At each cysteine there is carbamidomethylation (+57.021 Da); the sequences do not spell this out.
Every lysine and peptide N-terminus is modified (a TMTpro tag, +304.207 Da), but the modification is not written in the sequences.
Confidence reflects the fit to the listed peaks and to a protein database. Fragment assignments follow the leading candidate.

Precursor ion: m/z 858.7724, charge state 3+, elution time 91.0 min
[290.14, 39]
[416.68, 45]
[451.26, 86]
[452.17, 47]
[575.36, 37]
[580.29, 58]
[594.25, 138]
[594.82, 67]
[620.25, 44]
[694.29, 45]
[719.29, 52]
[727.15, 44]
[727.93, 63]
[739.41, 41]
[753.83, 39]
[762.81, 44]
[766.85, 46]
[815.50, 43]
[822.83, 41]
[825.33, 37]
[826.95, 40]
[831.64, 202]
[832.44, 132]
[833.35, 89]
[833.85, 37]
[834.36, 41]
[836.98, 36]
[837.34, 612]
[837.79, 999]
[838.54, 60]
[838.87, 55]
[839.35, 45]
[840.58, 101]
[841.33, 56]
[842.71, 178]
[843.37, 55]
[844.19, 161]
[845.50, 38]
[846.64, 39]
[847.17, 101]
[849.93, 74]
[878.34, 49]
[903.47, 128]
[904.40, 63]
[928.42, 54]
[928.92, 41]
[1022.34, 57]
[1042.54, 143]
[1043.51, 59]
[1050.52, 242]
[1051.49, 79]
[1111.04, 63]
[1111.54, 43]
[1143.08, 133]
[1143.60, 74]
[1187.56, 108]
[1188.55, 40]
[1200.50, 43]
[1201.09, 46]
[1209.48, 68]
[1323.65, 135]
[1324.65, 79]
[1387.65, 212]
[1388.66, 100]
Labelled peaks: 290.14 is y2 | 620.25 is y6 | 719.29 is y7 | 1042.54 is y10 | 1387.65 is y13 | 694.29 is y13++ | 762.81 is y14++ | 575.36 is b3 | 903.47 is b6 | 1050.52 is b7 | 1187.56 is b8 | 594.25 is b8++ | 766.85 is b11++ | 1143.08 is b19++ | 1200.50 is b20++ | 832.44 is y8 or b5 | 904.40 is b6 iso1 | 1043.51 is y10 iso1 | 1051.49 is b7 iso1 | 1188.55 is b8 iso1 | 1388.66 is y13 iso1
Best hit: GVNWAAFHPTM[Oxidation]PLIVSGADDR
P(correct): 99%
PTMs: oxidation on M11 | Molecular formula: C109[13C]7H177N29[15N]2O33S | Protein's organism: Homo sapiens

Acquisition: Derived from Homo sapiens. Sample details: strain: Ramos; material: cells; extract: streptavidin enrichment of probe-labelled proteins (protein-directed ABPP); method: TMT multiplex, MS3, Orbitrap; multiplexed conditions: DMSO or competitors FWG-1A, FWG-1B, FWG-2A, FWG-2B (50 µM, 3 h) followed by alkyne probes FWG-3A, FWG-3B, FWG-4A, FWG-4B (10 µM, 1 h); fraction: 09. The digestion used trypsin. Fragmented using CID. Expect fragment mass errors of up to 0.5 m/z.